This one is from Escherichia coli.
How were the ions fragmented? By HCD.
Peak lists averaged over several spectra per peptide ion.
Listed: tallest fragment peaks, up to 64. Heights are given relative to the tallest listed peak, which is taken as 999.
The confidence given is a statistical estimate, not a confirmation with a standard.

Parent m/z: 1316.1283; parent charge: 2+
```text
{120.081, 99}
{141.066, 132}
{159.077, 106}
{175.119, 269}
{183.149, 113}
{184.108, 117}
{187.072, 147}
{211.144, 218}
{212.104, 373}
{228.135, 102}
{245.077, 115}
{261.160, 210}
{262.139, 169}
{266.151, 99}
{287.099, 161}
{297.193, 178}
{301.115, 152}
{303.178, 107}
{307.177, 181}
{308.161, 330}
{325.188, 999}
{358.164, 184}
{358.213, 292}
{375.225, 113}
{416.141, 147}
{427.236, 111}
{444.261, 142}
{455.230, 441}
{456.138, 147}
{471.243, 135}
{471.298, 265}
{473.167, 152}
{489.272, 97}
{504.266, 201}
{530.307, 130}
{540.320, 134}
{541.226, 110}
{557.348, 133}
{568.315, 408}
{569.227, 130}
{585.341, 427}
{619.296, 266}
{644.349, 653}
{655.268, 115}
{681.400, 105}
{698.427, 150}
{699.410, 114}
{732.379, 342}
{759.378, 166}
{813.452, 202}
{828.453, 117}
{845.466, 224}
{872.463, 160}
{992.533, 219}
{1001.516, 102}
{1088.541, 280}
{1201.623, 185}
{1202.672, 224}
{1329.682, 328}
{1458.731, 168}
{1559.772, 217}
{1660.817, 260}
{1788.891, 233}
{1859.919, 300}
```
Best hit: N(deam)ANDGISVAQTTEGALSEIN(deam)NNLQR, 50%; or NAN(deam)DGISVAQTTEGALSEIN(deam)NNLQR, 40%
Protein match: Flagellin (fliC, P04949); Protein positions: 67-91; Protein's organism: Escherichia coli
Annotation (first sequence): [(159.077, "a2"), (175.119, "y1"), (187.072, "b2"), (287.099, "internal-NDG"), (301.115, "b3"), (303.178, "y2"), (358.164, "internal-EIN(deam)"), (416.141, "b4"), (456.138, "b5-NH3"), (473.167, "b5"), (530.307, "y4"), (569.227, "b6-NH3"), (644.349, "y5"), (655.268, "b7-H2O"), (759.378, "y6"), (872.463, "y7"), (1088.541, "y9"), (1201.623, "y10"), (1329.682, "y12"), (1458.731, "y13"), (1559.772, "y14"), (1660.817, "y15"), (1788.891, "y16"), (1859.919, "y17")]